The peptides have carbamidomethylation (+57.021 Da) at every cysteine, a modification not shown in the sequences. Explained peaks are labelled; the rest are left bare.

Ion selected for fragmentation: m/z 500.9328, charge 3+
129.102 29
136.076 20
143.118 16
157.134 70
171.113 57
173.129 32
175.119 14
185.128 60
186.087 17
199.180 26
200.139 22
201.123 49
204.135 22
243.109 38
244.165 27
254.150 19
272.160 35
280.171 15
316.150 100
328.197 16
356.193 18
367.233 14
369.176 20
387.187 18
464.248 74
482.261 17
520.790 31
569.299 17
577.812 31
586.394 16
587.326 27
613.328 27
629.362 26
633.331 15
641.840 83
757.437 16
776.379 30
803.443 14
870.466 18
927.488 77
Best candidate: unidentified
Neutral mass: 1499.777 Da

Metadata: Experimental condition: organism: Synechococcus; treatment: uninfected. The protein sample was treated with trypsin for digestion. Instrument used: Q Exactive. Fragmentation used: HCD.